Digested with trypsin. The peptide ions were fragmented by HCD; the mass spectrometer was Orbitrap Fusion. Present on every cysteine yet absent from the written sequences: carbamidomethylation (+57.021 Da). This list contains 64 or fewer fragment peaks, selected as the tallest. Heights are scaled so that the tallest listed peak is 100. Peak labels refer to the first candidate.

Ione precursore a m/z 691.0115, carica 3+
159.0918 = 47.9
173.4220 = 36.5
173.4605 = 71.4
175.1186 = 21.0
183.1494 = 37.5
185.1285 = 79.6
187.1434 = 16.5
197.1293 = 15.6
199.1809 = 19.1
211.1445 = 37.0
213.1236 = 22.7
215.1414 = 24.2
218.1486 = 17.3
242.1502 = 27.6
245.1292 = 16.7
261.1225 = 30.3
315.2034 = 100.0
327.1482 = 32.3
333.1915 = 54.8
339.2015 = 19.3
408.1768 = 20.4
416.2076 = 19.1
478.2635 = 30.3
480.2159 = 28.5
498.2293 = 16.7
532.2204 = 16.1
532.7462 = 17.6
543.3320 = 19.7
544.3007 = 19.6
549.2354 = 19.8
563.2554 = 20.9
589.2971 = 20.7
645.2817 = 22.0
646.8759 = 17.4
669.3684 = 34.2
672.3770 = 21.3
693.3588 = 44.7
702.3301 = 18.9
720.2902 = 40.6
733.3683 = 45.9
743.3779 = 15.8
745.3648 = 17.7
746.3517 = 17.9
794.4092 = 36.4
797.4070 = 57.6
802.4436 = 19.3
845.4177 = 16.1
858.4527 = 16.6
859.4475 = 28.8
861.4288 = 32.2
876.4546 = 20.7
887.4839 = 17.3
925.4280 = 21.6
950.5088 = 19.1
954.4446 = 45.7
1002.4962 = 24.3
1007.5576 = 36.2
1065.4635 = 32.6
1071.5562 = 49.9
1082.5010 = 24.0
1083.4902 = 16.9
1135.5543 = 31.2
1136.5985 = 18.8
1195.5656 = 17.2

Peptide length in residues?
It contains 18 residues.

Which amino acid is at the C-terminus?
That is lysine (K).

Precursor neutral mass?
2070.013 Da; that is (m/z − 1.00728) times 3.

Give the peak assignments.
y2 at 218.1486; y3 at 315.2034; y4 at 478.2635; y6 at 693.3588; y7 at 794.4092; y8 at 954.4446; y9 at 1082.5010; y10 at 1195.5656; b5 at 549.2354; b8 at 876.4546; y5-NH3 at 589.2971; y9-NH3 at 1065.4635; y9-H2O²⁺ at 532.7462; b6-NH3 at 645.2817; b7-H2O at 745.3648; b8-H2O at 858.4527

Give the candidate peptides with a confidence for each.
VGNYDITLLQCTSQYPAK
Estimated probability: 0.99

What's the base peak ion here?
The signal at m/z 315.2034 is annotated y3: the last 3 residues (PAK), charge 1+.

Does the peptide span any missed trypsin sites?
The peptide contains none.

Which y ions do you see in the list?
y2, y3, y4, y6, y7, y8, y9 and y10.